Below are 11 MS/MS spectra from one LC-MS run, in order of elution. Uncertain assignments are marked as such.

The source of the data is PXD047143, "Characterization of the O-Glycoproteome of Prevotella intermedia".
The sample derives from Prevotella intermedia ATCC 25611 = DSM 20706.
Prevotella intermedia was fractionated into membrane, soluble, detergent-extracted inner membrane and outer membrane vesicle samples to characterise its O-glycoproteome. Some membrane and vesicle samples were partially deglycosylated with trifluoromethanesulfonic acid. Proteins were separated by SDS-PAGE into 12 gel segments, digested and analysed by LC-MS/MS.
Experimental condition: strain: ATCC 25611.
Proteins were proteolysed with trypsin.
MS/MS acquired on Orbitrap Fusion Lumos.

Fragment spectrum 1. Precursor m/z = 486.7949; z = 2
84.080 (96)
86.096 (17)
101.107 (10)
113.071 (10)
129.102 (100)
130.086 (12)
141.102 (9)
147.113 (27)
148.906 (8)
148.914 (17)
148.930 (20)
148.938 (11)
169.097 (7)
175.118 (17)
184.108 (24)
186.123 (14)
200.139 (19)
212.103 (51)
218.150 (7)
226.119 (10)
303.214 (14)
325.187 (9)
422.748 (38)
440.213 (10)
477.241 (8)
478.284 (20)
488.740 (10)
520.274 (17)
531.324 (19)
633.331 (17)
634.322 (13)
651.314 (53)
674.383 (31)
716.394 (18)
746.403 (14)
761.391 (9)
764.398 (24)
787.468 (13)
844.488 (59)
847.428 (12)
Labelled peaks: 147.113 = y1, 303.214 = y2, 531.324 = y4, 674.383 = y5, 787.468 = y6, 844.488 = y7, 422.748 = y7²⁺, 186.123 = b2, 129.102 = y1-H2O, 130.086 = y1-NH3, 169.097 = b2-NH3, 101.107 = a1, 478.284 = precursor-NH3²⁺, 84.080 = immonium K-NH3, 86.096 = immonium L/I
Candidates:
1. KGIE[+14.0157]IDRK (probable, 90%)
Calculated monoisotopic mass: 971.5764 Da; Share of listed intensity explained: 53%; Backbone bonds with an ion: 6 of 7; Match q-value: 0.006; Protein match: Large ribosomal subunit protein bL9 (rplI, A0A2D3LKJ2); Measured neutral mass: 971.575 Da

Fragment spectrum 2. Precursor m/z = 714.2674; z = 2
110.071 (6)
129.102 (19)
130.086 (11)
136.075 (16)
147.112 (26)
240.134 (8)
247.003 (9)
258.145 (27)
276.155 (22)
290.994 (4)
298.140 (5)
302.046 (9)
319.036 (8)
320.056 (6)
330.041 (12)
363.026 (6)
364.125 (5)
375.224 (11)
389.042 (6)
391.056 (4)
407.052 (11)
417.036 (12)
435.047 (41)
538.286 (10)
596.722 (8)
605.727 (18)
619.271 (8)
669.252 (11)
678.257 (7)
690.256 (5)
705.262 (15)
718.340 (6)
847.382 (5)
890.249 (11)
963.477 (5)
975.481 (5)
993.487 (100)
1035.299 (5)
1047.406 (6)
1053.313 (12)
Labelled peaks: 147.112 = y1, 276.155 = y2, 375.224 = y3, 538.286 = y4, 993.487 = y9, 435.047 = b3, 890.249 = b8, 1053.313 = b9, 129.102 = y1-H2O, 130.086 = y1-NH3, 258.145 = y2-H2O, 975.481 = y9-H2O, 417.036 = b3-H2O, 1035.299 = b9-H2O, 407.052 = a3, 705.262 = precursor-H2O²⁺, 298.140 = internal PEA, 619.271 = internal PEASAY, 110.071 = immonium H, 136.075 = immonium Y
Candidates:
1. EDHPEASAYVEK with an iron(III) ion in place of three protons (+52.911 Da) (unlocalised) (uncertain, 40%)
Measured neutral mass: 1426.520 Da

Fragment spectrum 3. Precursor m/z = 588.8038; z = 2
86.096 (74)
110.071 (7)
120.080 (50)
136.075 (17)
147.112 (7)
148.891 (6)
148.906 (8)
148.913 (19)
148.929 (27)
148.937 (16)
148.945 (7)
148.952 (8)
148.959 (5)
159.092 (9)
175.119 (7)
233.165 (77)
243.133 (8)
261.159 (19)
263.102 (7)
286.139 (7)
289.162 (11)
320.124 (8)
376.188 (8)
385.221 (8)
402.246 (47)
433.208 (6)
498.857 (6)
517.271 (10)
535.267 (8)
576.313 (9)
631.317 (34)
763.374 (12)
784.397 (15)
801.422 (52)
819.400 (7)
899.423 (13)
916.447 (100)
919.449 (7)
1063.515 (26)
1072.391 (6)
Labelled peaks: 289.162 = y2, 402.246 = y3, 517.271 = y4, 631.317 = y5, 801.422 = y7, 916.447 = y8, 1063.515 = y9, 261.159 = b2, 376.188 = b3, 433.208 = b4, 385.221 = y3-NH3, 784.397 = y7-NH3, 899.423 = y8-NH3, 233.165 = a2, 263.102 = internal FD, 286.139 = internal DGL, 320.124 = internal FDG, 86.096 = immonium L/I, 120.080 = immonium F
Candidates:
1. IFDGLNDIRN (secure, 99%)
Calculated monoisotopic mass: 1175.5935 Da; Share of listed intensity explained: 74%; Backbone bonds with an ion: 8 of 9; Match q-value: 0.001; Measured neutral mass: 1175.593 Da; Specificity: one end was not made by the enzyme

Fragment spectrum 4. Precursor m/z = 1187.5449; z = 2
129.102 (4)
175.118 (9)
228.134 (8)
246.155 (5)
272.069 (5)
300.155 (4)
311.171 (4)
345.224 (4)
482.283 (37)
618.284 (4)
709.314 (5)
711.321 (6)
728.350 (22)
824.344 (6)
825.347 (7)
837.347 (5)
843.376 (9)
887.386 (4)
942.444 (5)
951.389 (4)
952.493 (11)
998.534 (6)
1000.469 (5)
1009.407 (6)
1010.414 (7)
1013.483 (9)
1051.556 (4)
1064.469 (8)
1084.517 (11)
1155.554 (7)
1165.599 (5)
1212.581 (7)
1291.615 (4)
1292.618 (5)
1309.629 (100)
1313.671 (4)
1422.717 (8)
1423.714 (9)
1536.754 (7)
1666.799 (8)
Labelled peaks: 175.118 = y1, 246.155 = y2, 345.224 = y3, 482.283 = y4, 728.350 = y6, 843.376 = y7, 942.444 = y8, 1013.483 = y9, 1084.517 = y10, 1155.554 = y11, 1212.581 = y12, 1309.629 = y13, 1422.717 = y14, 1536.754 = y15, 300.155 = b3, 837.347 = b8, 951.389 = b9, 1064.469 = b10, 711.321 = y6-NH3, 1291.615 = y13-H2O, 887.386 = b9-CH4SO, 1000.469 = b10-CH4SO, 228.134 = internal NL, 1292.618 = y13-H2O+i, 1423.714 = y14+i
Candidates:
1. LGEM[+15.9949]GGFENLPGAAAVDMDHVAR picked at isotope +1 (probable, 90%)
Calculated monoisotopic mass: 2372.0889 Da; Share of listed intensity explained: 78%; Backbone bonds with an ion: 15 of 22; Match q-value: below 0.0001; Measured neutral mass: 2373.075 Da (M+1 peak)

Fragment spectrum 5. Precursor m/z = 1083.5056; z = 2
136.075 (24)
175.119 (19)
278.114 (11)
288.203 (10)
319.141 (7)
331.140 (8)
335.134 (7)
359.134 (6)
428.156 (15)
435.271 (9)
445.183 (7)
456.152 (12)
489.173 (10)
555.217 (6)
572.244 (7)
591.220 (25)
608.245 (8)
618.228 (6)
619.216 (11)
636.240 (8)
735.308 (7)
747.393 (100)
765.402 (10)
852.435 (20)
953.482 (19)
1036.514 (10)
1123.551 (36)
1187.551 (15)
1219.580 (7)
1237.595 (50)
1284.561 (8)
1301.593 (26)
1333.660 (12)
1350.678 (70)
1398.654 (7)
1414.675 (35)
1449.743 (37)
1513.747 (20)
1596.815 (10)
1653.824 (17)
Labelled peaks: 175.119 = y1, 288.203 = y2, 435.271 = y3, 765.402 = y5, 852.435 = y6, 953.482 = y7, 1187.551 = y9, 1301.593 = y10, 1414.675 = y11, 1513.747 = y12, 278.114 = b2, 335.134 = b3, 1036.514 = y8-CH4SO, 1123.551 = y9-CH4SO, 1237.595 = y10-CH4SO, 1284.561 = y10-NH3, 1350.678 = y11-CH4SO, 1449.743 = y12-CH4SO, 1596.815 = y13-CH4SO, 489.173 = b5-NH3, 636.240 = b6-NH3, 735.308 = b7-NH3, 319.141 = internal NGF, 136.075 = immonium Y
Candidates:
1. YNGNGFVLNSM[+15.9949]TSW[+15.9949]QFLR (favoured, 75%)
Measured neutral mass: 2164.997 Da

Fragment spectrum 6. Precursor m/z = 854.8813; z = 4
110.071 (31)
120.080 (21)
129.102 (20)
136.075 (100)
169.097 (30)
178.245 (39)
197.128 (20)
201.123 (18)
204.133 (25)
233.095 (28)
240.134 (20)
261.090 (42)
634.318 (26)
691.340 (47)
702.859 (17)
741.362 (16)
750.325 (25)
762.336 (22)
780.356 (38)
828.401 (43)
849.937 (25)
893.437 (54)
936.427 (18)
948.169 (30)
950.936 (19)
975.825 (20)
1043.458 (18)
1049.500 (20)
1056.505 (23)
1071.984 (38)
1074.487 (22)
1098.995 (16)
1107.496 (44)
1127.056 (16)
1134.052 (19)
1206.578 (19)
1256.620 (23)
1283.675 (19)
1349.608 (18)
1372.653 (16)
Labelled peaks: 204.133 = y2, 634.318 = y6, 691.340 = y7, 828.401 = y8, 1256.620 = y12, 1043.458 = y19²⁺, 1071.984 = y20²⁺, 1107.496 = y21²⁺, 169.097 = b2, 240.134 = b3, 780.356 = b7, 893.437 = b8, 1056.505 = b9, 129.102 = y1-H2O, 1098.995 = y21-NH3²⁺, 762.336 = b7-H2O, 110.071 = immonium H, 120.080 = immonium F, 136.075 = immonium Y
Candidates:
1. APAFTEYLYM[+15.9949]AGDANSW[+31.9898]SHSDILHGPAFDGK (outside chance, 35%)
Measured neutral mass: 3415.496 Da

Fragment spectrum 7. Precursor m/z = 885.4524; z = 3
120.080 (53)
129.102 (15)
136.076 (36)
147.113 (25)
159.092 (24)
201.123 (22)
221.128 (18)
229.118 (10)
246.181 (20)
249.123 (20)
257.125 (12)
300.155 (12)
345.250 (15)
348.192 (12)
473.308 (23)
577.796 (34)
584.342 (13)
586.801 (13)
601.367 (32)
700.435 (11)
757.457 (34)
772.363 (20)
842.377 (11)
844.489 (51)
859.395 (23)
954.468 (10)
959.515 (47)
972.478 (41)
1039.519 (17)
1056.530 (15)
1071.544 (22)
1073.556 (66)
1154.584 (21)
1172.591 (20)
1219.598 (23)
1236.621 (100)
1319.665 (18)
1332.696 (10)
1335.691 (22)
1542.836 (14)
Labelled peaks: 147.113 = y1, 246.181 = y2, 345.250 = y3, 473.308 = y4, 601.367 = y5, 700.435 = y6, 757.457 = y7, 844.489 = y8, 959.515 = y9, 1073.556 = y10, 1236.621 = y11, 1335.691 = y12, 772.363 = b6, 859.395 = b7, 972.478 = b8, 1071.544 = b9, 1172.591 = b10, 586.801 = b10²⁺, 1319.665 = b11, 129.102 = y1-H2O, 584.342 = y5-NH3, 1056.530 = y10-NH3, 1219.598 = y11-NH3, 954.468 = b8-H2O, 1154.584 = b10-H2O, 577.796 = b10-H2O²⁺, 201.123 = internal SI, 221.128 = internal TF-CO, 249.123 = internal TF, 257.125 = internal QQ, 348.192 = internal VTF, 120.080 = immonium F, 136.076 = immonium Y, 159.092 = immonium W
Candidates:
1. WN[+0.9840]EKNVSIVTFVYNDSGVQQVVK (uncertain, 60%)
2. WNEKN[+0.9840]VSIVTFVYNDSGVQQVVK (outside chance, 35%)
Measured neutral mass: 2653.335 Da

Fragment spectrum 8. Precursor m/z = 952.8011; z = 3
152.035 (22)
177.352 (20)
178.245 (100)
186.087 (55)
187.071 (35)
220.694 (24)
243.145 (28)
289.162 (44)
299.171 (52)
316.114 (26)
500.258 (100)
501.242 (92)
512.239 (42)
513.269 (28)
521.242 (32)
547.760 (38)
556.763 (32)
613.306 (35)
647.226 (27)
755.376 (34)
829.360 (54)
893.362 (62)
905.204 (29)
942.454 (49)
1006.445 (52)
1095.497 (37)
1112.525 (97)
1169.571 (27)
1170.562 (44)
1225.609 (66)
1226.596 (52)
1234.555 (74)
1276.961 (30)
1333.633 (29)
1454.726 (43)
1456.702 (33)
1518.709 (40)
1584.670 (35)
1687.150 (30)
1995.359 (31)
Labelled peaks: 289.162 = y2, 501.242 = y4, 893.362 = y7, 1006.445 = y8, 1234.555 = y10, 1333.633 = y11, 1518.709 = y13, 187.071 = b2, 316.114 = b3, 521.242 = b10²⁺, 1112.525 = b11, 556.763 = b11²⁺, 1225.609 = b12, 613.306 = b12²⁺, 829.360 = y7-CH4SO, 1170.562 = y10-CH4SO, 512.239 = b10-H2O²⁺, 1095.497 = b11-NH3, 547.760 = b11-H2O²⁺, 1169.571 = b22-H2O²⁺, 186.087 = internal GQ, 243.145 = internal NK, 299.171 = internal LGQ
Candidates:
1. DAENKPVEGTAILGQVDILNM[+15.9949]MPN[+0.9840]NR (favoured, 70%)
2. DAENKPVEGTAILGQVDILN[+0.9840]M[+15.9949]MPNNR (outside chance, 5%)
3. DAENKPVEGTAILGQVDILN[+0.9840]MM[+15.9949]PNNR (outside chance, 5%)
Measured neutral mass: 2855.381 Da

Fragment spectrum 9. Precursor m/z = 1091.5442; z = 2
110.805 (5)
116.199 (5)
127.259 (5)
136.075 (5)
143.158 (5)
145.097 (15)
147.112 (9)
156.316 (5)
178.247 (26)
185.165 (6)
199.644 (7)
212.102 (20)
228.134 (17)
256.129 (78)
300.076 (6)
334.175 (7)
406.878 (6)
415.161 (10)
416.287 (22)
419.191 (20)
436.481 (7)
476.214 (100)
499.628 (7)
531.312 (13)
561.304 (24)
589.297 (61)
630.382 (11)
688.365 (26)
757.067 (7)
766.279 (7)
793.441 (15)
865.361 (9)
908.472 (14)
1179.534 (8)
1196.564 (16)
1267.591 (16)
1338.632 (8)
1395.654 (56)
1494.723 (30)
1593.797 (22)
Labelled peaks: 147.112 = y1, 416.287 = y4, 531.312 = y5, 630.382 = y6, 793.441 = y7, 908.472 = y8, 1196.564 = y10, 1267.591 = y11, 1338.632 = y12, 1395.654 = y13, 1494.723 = y14, 1593.797 = y15, 256.129 = b2, 419.191 = b3, 476.214 = b4, 589.297 = b5, 688.365 = b6, 1179.534 = y10-NH3, 228.134 = a2, 561.304 = a5, 334.175 = internal YGI, 136.075 = immonium Y
Candidates:
1. [+26.0157]-TQYGIVVGAAC[+57.0215]QDYVDGVIK (probable, 90%)
Calculated monoisotopic mass: 2181.0776 Da; Share of listed intensity explained: 79%; Backbone bonds with an ion: 15 of 19; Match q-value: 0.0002; Measured neutral mass: 2181.074 Da

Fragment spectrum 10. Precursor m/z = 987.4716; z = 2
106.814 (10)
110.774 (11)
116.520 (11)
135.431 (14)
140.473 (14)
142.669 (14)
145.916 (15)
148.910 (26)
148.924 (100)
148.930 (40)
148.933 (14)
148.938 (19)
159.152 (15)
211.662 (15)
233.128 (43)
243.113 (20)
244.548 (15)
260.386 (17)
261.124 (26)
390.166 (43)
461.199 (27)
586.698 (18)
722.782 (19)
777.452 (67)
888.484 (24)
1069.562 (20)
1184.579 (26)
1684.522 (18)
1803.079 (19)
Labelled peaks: 777.452 = y7, 1069.562 = y9, 1184.579 = y10, 261.124 = b2, 390.166 = b3, 461.199 = b4, 888.484 = y8-H2O, 243.113 = b2-H2O, 233.128 = a2
Candidates:
1. [+42.0106]-AFEASELDYEPLYGSLK (uncertain, 40%)
Measured neutral mass: 1972.929 Da

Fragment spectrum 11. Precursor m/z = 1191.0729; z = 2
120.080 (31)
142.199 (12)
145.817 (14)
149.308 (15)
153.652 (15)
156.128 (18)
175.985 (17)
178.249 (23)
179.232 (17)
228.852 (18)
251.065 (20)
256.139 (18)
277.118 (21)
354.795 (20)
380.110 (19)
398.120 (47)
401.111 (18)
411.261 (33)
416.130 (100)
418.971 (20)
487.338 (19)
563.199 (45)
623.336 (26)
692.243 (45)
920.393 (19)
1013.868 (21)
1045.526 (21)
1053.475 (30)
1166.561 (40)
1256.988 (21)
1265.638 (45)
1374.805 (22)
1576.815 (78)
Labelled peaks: 1053.475 = y9, 1166.561 = y10, 1265.638 = y11, 1576.815 = y14, 416.130 = b3, 563.199 = b4, 692.243 = b5, 398.120 = b3-H2O, 277.118 = internal EF, 411.261 = internal PTLV, 120.080 = immonium F
Candidates:
1. [+42.0106]-EDEFELPTLVLSENNVTFDK (uncertain, 40%)
Measured neutral mass: 2380.131 Da